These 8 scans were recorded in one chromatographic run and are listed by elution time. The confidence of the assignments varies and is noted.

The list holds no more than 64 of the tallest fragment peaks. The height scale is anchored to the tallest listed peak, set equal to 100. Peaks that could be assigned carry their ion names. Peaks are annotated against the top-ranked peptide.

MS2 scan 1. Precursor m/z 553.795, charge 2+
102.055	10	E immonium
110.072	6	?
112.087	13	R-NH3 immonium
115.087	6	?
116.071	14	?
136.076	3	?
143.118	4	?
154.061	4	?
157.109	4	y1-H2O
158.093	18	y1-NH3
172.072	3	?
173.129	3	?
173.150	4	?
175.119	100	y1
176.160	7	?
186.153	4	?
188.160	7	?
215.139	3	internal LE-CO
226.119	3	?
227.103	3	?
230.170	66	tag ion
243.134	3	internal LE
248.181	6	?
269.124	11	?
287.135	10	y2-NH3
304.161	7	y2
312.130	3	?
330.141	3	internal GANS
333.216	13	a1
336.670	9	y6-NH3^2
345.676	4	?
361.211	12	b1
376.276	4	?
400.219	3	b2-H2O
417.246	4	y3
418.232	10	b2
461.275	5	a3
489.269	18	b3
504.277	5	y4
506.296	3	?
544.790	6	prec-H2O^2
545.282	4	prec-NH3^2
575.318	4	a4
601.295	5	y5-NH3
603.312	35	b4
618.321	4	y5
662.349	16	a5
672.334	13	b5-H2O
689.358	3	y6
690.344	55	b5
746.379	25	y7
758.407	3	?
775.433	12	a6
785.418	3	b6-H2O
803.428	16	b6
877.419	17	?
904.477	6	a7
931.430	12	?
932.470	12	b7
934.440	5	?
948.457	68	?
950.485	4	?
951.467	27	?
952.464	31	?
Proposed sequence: [+229.1629]-MGANSLER
Match probability: 99%
PTMs: a TMT 6/10/11-plex tag on the N-terminus | Elemental formula: C42[13C]4H80N13[15N]O15S | Protein: Heterogeneous nuclear ribonucleoprotein M (HNRNPM, P52272)

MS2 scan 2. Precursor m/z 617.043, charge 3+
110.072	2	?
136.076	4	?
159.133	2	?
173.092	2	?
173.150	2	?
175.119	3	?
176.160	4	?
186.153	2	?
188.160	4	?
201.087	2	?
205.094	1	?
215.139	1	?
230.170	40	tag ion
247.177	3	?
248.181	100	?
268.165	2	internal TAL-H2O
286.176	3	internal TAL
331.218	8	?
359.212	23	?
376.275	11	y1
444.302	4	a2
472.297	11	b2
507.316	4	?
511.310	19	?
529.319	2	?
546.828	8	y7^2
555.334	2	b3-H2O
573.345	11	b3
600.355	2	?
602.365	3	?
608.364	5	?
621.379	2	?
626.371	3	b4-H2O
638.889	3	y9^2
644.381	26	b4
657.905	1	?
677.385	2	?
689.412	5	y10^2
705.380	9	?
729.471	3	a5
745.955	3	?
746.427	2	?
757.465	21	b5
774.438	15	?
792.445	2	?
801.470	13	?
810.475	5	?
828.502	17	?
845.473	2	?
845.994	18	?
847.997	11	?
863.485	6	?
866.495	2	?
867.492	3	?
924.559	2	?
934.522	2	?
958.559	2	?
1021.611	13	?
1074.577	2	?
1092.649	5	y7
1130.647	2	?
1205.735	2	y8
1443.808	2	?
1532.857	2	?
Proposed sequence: [+229.1629]-LETALLPT[+79.9663]VLIK[+229.1629]
Match probability: 45%

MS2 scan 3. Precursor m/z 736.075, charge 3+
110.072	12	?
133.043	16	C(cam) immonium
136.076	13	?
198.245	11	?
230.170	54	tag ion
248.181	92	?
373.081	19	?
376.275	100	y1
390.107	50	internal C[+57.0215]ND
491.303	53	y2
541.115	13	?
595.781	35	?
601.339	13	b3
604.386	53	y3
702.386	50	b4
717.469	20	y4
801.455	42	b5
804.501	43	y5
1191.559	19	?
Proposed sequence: [+229.1629]-ELETVC[+57.0215]NDVLSLLDK[+229.1629]
Match probability: 99%
PTMs: a TMT 6/10/11-plex tag on the N-terminus, carbamidomethylation on C6 and a TMT 6/10/11-plex tag on K15 | Elemental formula: C90[13C]8H166N20[15N]2O32S | Protein: 14-3-3 protein eta (YWHAH, Q04917)

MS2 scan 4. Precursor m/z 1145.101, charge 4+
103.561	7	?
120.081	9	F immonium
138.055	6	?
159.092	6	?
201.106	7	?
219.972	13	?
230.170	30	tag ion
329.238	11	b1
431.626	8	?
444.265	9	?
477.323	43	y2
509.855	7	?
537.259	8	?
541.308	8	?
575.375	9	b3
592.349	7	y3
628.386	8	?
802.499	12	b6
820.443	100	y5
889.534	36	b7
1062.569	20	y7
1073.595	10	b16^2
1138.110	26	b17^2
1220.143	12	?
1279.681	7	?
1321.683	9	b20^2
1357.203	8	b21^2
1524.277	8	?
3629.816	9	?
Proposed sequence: [+229.1629]-VFVGGLSPDTSEEQIK[+229.1629]EYFGAFGEIENIELPMDTK[+229.1629]
Match probability: 90%
PTMs: a TMT 6/10/11-plex tag on the N-terminus, a TMT 6/10/11-plex tag on K16 and a TMT 6/10/11-plex tag on K35 | Elemental formula: C199[13C]12H325N42[15N]3O65S | Protein: Heterogeneous nuclear ribonucleoprotein D-like (HNRNPDL, O14979)

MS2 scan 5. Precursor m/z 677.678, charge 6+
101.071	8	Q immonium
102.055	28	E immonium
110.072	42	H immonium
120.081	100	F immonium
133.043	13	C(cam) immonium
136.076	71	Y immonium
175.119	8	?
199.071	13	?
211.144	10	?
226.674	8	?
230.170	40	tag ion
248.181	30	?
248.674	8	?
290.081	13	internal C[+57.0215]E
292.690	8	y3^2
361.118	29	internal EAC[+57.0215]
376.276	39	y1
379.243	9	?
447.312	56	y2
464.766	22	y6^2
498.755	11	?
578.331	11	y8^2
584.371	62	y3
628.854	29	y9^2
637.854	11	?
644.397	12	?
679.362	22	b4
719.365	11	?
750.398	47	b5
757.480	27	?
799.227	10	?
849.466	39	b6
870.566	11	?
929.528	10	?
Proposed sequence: [+229.1629]-FQSSAVM[+15.9949]ALQEAC[+57.0215]EAYLVGLFEDTNLC[+57.0215]AIHAK[+229.1629]
Match probability: 90%
PTMs: a TMT 6/10/11-plex tag on the N-terminus, oxidation on M7, carbamidomethylation on C13, carbamidomethylation on C27 and a TMT 6/10/11-plex tag on K32 | Elemental formula: C173[13C]8H284N42[15N]2O55S3 | Protein: Histone H3.1 (H3C1, P68431)

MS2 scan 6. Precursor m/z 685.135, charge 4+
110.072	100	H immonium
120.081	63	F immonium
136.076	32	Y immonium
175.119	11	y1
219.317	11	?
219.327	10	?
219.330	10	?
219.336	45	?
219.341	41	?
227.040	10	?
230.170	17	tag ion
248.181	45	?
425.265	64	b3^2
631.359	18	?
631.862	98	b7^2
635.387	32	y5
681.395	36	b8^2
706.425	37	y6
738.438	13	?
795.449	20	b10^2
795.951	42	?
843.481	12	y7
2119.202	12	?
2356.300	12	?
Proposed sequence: [+229.1629]-K[+229.1629]FDLGQDVIDFTGHALALYR
Match probability: 90%
PTMs: a TMT 6/10/11-plex tag on the N-terminus and a TMT 6/10/11-plex tag on K1 | Elemental formula: C121[13C]8H199N29[15N]2O34

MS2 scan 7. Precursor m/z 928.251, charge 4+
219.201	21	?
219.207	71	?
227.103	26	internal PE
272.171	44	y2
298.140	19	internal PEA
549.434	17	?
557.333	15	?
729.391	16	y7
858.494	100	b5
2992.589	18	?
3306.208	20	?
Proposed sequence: [+229.1629]-IC[+57.0215]ELLPEAAINDVYLAPLLQC[+57.0215]LIEGLSAEPR
Match probability: 60%

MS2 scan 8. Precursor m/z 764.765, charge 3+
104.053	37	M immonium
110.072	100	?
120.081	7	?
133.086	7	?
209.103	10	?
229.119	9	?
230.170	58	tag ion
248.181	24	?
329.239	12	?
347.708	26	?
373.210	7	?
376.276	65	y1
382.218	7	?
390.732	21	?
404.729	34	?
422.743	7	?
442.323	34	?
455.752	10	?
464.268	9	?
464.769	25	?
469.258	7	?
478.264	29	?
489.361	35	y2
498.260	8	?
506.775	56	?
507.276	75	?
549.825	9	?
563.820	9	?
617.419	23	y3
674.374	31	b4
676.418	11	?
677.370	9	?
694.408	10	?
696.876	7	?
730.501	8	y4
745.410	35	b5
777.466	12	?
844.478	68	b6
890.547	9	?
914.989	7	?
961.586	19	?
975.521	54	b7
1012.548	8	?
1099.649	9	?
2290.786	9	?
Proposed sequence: [+229.1629]-MVVDAVMMLDDLLQLK[+229.1629]
Match probability: 98%
PTMs: a TMT 6/10/11-plex tag on the N-terminus and a TMT 6/10/11-plex tag on K16 | Elemental formula: C96[13C]8H180N20[15N]2O28S3 | Protein: T-complex protein 1 subunit eta (CCT7, Q99832)
Looks chimeric with: [+229.1629]-VIHDNFGIVEGLMTTVHAITATQK[+229.1629]/4 at m/z 764.18, with 442.32 -> b2; 676.42 -> y4; 694.41 -> b4; 777.47 -> y5; 890.55 -> y6; 961.59 -> y7; 1012.55 -> b7

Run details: Material from Homo sapiens was analysed. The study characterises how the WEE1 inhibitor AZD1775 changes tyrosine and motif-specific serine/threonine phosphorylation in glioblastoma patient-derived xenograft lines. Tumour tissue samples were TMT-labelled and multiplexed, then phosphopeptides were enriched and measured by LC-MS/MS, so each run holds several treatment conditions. Cleavage enzyme: trypsin. Fragmentation: HCD.